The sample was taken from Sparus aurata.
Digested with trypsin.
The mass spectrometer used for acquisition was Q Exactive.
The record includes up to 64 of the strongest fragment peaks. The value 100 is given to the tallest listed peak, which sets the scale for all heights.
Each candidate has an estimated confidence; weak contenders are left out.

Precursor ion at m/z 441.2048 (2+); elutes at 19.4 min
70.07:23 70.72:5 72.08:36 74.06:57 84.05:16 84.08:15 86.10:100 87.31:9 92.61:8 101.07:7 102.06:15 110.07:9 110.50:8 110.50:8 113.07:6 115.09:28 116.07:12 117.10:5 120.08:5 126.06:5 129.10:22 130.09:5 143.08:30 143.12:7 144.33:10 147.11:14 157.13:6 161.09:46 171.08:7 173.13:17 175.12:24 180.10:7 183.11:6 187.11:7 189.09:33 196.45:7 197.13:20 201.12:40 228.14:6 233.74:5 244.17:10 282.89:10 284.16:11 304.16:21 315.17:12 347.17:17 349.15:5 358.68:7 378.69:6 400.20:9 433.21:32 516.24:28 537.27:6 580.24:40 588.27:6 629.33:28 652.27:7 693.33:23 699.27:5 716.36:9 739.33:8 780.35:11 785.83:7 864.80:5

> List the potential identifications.
TSLM[+15.9949]EER
Confidence: 0.99
Could also be: -

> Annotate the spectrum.
86.10 immonium L/I | 74.06 a1 | 161.09 a2 | 201.12 SL internal | 580.24 y4 | 189.09 b2 | 433.21 y3 | 516.24 y4-CH4SO | 629.33 y5-CH4SO | 175.12 y1 | 693.33 y5 | 304.16 y2 | 173.13 SL-CO internal | 347.17 y5 2+ | 84.05 immonium E-H2O | 102.06 immonium E | 315.17 y5-CH4SO 2+ | 284.16 b3-H2O | 780.35 y6 | 716.36 y6-CH4SO | 171.08 b2-H2O | 183.11 SL-H2O internal

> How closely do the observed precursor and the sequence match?
The theoretical value, m/z 441.2053, yields a relative error of -1.1 ppm.